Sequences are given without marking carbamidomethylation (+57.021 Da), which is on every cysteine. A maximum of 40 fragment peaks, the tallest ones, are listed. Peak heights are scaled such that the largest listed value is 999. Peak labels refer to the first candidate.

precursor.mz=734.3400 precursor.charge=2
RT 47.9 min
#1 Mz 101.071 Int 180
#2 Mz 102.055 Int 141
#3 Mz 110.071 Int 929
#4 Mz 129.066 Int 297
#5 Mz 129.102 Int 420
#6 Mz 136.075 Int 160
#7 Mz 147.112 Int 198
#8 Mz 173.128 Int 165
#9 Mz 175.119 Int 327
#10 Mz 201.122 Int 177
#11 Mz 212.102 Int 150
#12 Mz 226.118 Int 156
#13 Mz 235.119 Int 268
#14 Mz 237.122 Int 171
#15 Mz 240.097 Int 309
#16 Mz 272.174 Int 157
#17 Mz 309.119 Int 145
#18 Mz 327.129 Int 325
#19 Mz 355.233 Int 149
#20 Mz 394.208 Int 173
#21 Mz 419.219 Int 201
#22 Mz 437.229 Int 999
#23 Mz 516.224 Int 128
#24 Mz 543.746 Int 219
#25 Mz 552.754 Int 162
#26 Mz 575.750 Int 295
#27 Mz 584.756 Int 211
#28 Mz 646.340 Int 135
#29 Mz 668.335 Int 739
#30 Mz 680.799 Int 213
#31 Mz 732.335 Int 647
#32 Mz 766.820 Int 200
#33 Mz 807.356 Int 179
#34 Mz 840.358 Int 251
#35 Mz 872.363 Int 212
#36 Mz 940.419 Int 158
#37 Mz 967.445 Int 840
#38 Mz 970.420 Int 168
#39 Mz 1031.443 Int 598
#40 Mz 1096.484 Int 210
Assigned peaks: 175.119 [y1], 732.335 [y6], 1031.443 [y9], 516.224 [y9++], 584.756 [y10++], 437.229 [b3], 668.335 [y6-CH4SO], 967.445 [y9-CH4SO], 552.754 [y10-CH4SO++], 575.750 [y10-H2O++], 419.219 [b3-H2O], 272.174 [a2], 110.071 [H immonium]
Proposed sequence: WLHPSDPM[+15.9949]PTDR
Match confidence: probable, 90%
Molecular formula: C64H94N18O20S | Mass error: +2.9 ppm | Intensity explained: 53% | Backbone bonds with an ion: 4 of 11 | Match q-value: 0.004 | Taxon: Mus musculus

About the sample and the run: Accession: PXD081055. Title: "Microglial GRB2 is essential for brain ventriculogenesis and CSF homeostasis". Material from Mus musculus was analysed. The sample: material: whole brain; genotype: wild type (Grb2 fl/fl control). Peptides were generated by digestion with trypsin. Fragmentation by HCD; spectra measured on Q Exactive Plus.